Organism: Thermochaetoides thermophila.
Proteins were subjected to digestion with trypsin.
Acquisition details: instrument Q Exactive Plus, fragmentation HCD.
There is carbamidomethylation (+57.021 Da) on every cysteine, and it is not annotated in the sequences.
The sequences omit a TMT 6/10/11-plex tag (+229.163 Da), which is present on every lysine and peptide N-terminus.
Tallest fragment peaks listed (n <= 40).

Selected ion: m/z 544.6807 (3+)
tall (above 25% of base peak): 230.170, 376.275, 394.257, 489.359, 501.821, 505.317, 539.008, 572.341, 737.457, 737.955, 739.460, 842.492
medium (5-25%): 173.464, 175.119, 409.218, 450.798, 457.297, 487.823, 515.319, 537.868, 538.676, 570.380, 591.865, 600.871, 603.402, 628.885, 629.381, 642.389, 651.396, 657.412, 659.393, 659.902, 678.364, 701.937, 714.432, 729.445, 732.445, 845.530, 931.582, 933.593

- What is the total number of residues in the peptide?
  Length: 8 residues.

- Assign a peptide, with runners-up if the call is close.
  KAELENLK
How sure: firm

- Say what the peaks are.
  cleaved tag (230.170); y1 (376.275); b3++ (394.257); b4++ (450.798); y2 (489.359); b5++ (515.319); prec-H2O+++ (538.676); prec-NH3+++ (539.008); b6++ (572.341); y3 (603.402); b7++ (628.885); b7++ isotope (629.381); y4-H2O (714.432); y4 (732.445); y5 (845.530)

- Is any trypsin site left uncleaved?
  1 left uncut: after K1.

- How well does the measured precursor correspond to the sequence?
  Theoretical m/z = 544.6815, thus error = -1.5 ppm.

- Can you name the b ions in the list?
  b3, b4, b5, b6 and b7.